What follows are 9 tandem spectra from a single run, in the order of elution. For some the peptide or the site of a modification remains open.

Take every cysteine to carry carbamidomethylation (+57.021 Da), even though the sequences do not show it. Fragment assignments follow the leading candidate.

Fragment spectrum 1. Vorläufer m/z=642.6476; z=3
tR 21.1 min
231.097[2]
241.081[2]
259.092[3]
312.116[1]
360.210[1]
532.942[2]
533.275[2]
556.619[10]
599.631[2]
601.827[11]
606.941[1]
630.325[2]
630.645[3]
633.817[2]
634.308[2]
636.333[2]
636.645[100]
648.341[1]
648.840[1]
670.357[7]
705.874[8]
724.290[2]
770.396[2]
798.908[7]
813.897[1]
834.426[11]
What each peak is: a_2 231.10, b_2-18 241.08, b_2 259.09, b_3-18 312.12, y_6^2 360.21, y_15^3 532.94, y_15^3+i 533.28, y_16^3 556.62, y_17^3 599.63, y_11^2 601.83, parent-18^3 636.65, y_12^2 670.36, y_13^2 705.87, b_7 724.29, y_14^2 770.40, y_15^2 798.91, y_16^2 834.43
Plausible peptides:
1. EEAGEAHPSVAESSLRTR (90%)
Observed mass: 1924.921 Da | Residues whose order the peaks leave open: P8-E12, S13-R18

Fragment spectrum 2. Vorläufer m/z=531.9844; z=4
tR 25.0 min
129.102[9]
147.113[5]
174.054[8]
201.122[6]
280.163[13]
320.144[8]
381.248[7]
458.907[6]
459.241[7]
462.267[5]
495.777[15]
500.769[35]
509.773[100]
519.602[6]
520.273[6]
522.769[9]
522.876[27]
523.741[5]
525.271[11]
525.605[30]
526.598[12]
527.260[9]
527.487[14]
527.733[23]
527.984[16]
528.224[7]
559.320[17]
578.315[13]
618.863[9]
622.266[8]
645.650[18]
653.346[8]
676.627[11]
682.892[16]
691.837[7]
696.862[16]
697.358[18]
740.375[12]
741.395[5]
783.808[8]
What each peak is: y_5^2 280.16, y_4 462.27, b_13^3 522.88, parent-18^4 527.49, parent-17^4 527.73, parent-17^4+i 527.98, y_5 559.32, y_17^3 676.63, b_13^2 783.81
Plausible peptides:
1. PYECNHCGKAFSDPSSLR (60%)
2. other (40%)
Observed mass: 2123.908 Da

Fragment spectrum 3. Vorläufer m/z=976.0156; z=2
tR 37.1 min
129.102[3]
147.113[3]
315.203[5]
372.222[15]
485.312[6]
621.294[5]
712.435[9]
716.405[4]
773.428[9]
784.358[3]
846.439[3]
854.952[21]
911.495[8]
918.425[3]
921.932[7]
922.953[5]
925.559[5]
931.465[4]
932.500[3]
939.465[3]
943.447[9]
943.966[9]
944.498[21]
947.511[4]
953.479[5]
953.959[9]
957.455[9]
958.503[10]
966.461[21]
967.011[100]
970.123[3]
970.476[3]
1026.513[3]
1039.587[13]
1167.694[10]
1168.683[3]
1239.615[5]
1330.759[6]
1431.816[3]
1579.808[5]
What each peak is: y_1-18 129.10, y_1 147.11, y_3 315.20, y_4 372.22, y_5 485.31, b_5 621.29, y_8 712.44, y_14^2 716.41, y_15^2 773.43, b_6 784.36, y_16-17^2 846.44, y_16^2 854.95, y_17^2 911.50, y_10 925.56, parent-18^2 967.01, b_8 1026.51, y_11 1039.59, y_12 1167.69, b_10 1239.62, y_13 1330.76, y_14 1431.82, b_14 1579.81
Plausible peptides:
1. EIYNTYKNNVGGLLGPAK (99%)
Observed mass: 1950.017 Da | Residues whose order the peaks leave open: N9-V10, G11-L13, P16-A17

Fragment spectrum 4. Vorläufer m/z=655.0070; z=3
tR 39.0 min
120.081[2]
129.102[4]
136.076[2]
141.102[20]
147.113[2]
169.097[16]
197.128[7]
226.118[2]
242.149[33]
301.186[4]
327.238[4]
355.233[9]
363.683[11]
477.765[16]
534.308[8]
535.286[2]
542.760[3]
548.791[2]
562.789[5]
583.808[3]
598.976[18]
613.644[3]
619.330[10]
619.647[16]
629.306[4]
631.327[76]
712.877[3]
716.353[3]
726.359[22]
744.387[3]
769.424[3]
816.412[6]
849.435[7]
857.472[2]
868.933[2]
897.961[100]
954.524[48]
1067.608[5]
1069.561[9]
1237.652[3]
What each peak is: y_1-18 129.10, a_2 141.10, y_1 147.11, b_2 169.10, int. PAG 226.12, y_7^2 363.68, b_10^2 562.79, y_16^3 598.98, b_11^2 619.33, y_6 629.31, y_17^3 631.33, y_13^2 712.88, y_7 726.36, y_14^2 769.42, y_15^2 849.44, y_16^2 897.96, b_11 1237.65
Plausible peptides:
1. APPCLVCRGLLPPAGPCK (90%)
Observed mass: 1961.999 Da | Residues whose order the peaks leave open: V6-L10, P13-C17

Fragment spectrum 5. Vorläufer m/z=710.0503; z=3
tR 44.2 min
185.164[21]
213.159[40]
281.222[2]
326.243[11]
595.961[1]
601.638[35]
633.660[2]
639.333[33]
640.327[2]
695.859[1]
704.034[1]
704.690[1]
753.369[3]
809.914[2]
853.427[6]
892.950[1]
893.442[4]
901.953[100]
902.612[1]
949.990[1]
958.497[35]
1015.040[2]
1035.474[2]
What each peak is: a_2 185.16, b_2 213.16, b_3 326.24, y_15^3 601.64, y_16^3 639.33, int. PSIDNI 640.33, y_11^2 695.86, y_12^2 753.37, y_13^2 809.91, y_14^2 853.43, y_15-18^2 892.95, y_15-17^2 893.44, y_15^2 901.95, y_16-17^2 949.99, y_16^2 958.50, y_17^2 1015.04, y_8 1035.47
Plausible peptides:
1. VILPSIDNIKQDNFEVQR (90%)
Observed mass: 2127.129 Da | Residues whose order the peaks leave open: N8-K10, Q11-R18

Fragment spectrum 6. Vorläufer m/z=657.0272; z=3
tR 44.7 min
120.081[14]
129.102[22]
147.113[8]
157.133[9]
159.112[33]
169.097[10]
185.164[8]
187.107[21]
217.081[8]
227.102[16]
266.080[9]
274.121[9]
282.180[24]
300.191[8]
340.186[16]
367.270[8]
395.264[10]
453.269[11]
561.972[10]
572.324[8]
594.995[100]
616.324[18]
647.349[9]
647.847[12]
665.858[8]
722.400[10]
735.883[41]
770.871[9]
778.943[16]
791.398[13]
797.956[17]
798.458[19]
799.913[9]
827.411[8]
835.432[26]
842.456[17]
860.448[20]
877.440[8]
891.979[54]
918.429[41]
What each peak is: imm(F) 120.08, y_1-18 129.10, y_1 147.11, a_2 159.11, b_2-18 169.10, b_2 187.11, int. PEL 340.19, int. PELL 453.27, y_16^3 595.00, y_11^2 616.32, y_12^2 665.86, y_13^2 722.40, y_14^2 778.94
Plausible peptides:
1. SVPELLVPAEAQSFRTPK (90%)
Observed mass: 1968.060 Da | Residues whose order the peaks leave open: S1-V2, P3-E4, P8-P17

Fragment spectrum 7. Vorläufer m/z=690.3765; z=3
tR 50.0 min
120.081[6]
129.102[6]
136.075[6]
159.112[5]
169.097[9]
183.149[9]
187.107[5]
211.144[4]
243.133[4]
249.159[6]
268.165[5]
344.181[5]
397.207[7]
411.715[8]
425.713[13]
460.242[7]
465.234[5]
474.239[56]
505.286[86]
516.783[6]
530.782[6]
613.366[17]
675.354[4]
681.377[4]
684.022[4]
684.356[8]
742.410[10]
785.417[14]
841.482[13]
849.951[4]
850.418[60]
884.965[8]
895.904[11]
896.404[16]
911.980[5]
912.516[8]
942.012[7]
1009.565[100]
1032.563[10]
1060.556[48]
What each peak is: imm(F) 120.08, imm(Y) 136.08, int. PA 169.10, int. PI-28 183.15, int. PI 211.14, b_4-18^2 243.13, int. PAV 268.17, b_6^2 344.18, int. PAVE 397.21, b_7^2 425.71, b_8-18^2 465.23, b_8^2 474.24, y_9^2 505.29, b_9^2 530.78, y_5 613.37, y_6 742.41, y_7 841.48, b_7 850.42, y_8 912.52, y_9 1009.57, a_9 1032.56, b_9 1060.56
Plausible peptides:
1. QARFSPYPIPAVEPDLLR (90%)
Observed mass: 2068.108 Da | Residues whose order the peaks leave open: Q1-P6, P14-R18

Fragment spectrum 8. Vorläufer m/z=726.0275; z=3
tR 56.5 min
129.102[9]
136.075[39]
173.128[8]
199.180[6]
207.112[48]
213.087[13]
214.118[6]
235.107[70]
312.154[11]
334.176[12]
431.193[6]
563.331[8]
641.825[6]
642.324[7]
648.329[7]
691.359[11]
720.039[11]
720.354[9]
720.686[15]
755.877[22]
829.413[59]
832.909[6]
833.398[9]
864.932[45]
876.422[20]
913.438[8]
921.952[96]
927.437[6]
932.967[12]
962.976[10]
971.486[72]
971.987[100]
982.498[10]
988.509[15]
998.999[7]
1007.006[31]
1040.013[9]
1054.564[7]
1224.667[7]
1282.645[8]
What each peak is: y_1-18 129.10, imm(Y) 136.08, a_2 207.11, int. VN 214.12, b_2 235.11, b_3 334.18, b_4-17 431.19, y_10^2 641.83, y_10^2+i 642.32, y_11^2 691.36, parent-17^3 720.35, parent-17^3+i 720.69, y_12^2 755.88, y_13^2 829.41, y_14^2 864.93, b_8-18 876.42, y_15-17^2 913.44, y_15^2 921.95, y_16-17^2 962.98, y_16^2 971.49, y_16^2+i 971.99, y_17^2 1007.01, y_10 1282.65
Plausible peptides:
1. YAVNAFEVFDIETRSWTK (90%)
Observed mass: 2175.061 Da | Residues whose order the peaks leave open: F9-K18

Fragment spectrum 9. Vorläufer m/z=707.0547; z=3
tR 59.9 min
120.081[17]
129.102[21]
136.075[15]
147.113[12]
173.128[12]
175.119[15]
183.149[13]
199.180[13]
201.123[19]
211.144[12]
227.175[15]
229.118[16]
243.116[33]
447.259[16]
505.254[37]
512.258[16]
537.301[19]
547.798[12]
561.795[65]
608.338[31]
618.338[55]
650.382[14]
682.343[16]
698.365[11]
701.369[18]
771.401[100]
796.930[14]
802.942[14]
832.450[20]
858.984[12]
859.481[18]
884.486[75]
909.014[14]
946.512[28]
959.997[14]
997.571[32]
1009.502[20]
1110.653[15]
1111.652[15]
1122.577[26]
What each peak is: y_1-18 129.10, imm(Y) 136.08, y_1 147.11, int. LL-28 199.18, int. LL 227.18, b_9^2 505.25, y_4 537.30, b_10^2 561.80, y_5 608.34, b_11^2 618.34, b_6 682.34, y_6 771.40, y_7 884.49, y_8 997.57, b_9 1009.50, y_9 1110.65, y_9+i 1111.65, b_10 1122.58
Plausible peptides:
1. PPKETEPMVLLLYAYNLK (90%)
Observed mass: 2118.142 Da | Residues whose order the peaks leave open: P1-E6, P7-V9, Y15-L17

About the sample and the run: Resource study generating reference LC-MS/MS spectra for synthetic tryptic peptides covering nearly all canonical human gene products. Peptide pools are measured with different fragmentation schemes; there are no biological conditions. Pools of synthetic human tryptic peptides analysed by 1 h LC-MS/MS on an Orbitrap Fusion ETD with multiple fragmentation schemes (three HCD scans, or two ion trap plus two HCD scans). Sample conditions: run type: standard. Fragment ions were generated by HCD. No biological sample was used; the peptides were synthesised.